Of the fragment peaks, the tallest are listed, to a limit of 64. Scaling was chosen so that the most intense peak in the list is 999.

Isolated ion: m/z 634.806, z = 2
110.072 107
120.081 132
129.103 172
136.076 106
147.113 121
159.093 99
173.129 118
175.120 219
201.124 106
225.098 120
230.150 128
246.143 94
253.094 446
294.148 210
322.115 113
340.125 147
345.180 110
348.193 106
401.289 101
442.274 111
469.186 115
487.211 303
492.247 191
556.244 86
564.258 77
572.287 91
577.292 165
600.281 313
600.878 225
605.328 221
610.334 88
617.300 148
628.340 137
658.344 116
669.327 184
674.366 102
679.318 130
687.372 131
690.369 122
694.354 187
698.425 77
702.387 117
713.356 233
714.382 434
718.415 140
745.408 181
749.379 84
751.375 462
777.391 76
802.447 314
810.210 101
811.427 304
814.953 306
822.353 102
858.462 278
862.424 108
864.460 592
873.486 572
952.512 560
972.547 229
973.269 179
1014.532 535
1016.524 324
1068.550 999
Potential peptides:
  DHSFLLFDM[Oxidation]K 0.99
Formula: C58H85N13O17S
Theoretical neutral mass: 1267.5907 Da
Cleavages seen: 7 of 9
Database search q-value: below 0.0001
Measured neutral mass: 1267.597 Da
Order not shown by the fragments: F4-L5, F7-D8
Ions assigned: 952.512: y8-CH4SO; 253.094: b2; 1016.524: y8; 600.281: b5; 713.356: b6; 605.328: y5-CH4SO; 294.148: y2; 492.247: y4-CH4SO; 669.327: y5; 129.103: y1-H2O; 577.292: y9++; 340.125: b3; 718.415: y6-CH4SO; 120.081: imm. F; 230.150: y2-CH4SO; 147.113: y1; 225.098: a2; 469.186: b4-H2O; 322.115: b3-H2O; 345.180: y3-CH4SO; 110.072: imm. H; 348.193: internal-SFL; 572.287: a5; 556.244: y4

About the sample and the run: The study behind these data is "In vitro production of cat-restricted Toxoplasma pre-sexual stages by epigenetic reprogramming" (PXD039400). Species listed for the study: Homo sapiens and Toxoplasma gondii RH. Experimental condition: strain: RH AP2XII-1 mAID / AP2XI-2 mAID; material: infected human foreskin fibroblast cells; genotype: AP2XII-1 and AP2XI-2 conditional double knockdown (auxin-inducible degron); treatment: indole-3-acetic acid (AP2 depletion); time: 48 h; medium: DMEM with 10% fetal bovine serum. Digest: trypsin. The spectra were recorded on Q Exactive HF.